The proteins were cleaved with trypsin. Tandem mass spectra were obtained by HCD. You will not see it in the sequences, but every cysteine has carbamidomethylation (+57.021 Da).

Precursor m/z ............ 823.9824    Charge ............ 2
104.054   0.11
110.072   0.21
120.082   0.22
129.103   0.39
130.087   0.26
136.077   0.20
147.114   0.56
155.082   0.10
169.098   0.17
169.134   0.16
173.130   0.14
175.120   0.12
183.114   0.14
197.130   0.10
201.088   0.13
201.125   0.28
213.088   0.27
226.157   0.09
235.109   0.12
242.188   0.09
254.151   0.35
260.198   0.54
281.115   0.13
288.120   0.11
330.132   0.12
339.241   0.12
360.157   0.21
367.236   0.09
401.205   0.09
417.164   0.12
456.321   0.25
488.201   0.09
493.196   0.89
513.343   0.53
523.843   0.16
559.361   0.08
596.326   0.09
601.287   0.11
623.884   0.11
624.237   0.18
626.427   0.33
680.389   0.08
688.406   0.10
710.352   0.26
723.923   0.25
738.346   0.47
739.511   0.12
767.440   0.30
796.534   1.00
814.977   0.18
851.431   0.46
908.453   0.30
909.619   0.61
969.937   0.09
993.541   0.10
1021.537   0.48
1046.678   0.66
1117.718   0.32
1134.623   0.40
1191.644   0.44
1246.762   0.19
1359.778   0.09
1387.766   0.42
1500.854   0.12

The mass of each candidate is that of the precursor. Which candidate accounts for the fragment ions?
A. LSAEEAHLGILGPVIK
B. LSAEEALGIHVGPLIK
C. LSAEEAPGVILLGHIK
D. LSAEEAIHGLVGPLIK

A fits best. Matches (b and y ions) = 29 for A, 18 for B, 16 for C and 22 for D.

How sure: confident
Marked peaks:
796.534  y8
1046.678  y10
909.619  y9
147.114  y1
260.198  y2
513.343  y5
1021.537  b10
738.346  b7
851.431  b8
1191.644  b12
1387.766  b14
1134.623  b11
129.103  y1-H2O
254.151  b3-H2O
626.427  y6
1117.718  y11
908.453  b9
767.440  y15²⁺
201.125  b2
710.352  a7
130.087  y1-NH3
456.321  y4
723.923  y14²⁺
110.072  Imm-H
1246.762  y12
814.977  precursor-H2O²⁺
169.134  PV-CO internal
523.843  y10²⁺
173.130  a2
183.114  b2-H2O
201.088  AE internal
1500.854  b15
739.511  y7
330.132  AEE internal
417.164  SAEE internal
601.287  b6
623.884  y12²⁺
288.120  SAE internal
993.541  a10
155.082  GP internal
688.406  y13²⁺
197.130  PV internal
596.326  b12²⁺
367.236  LGPV internal
242.188  y2-H2O
1359.778  a14
401.205  b4
559.361  y11²⁺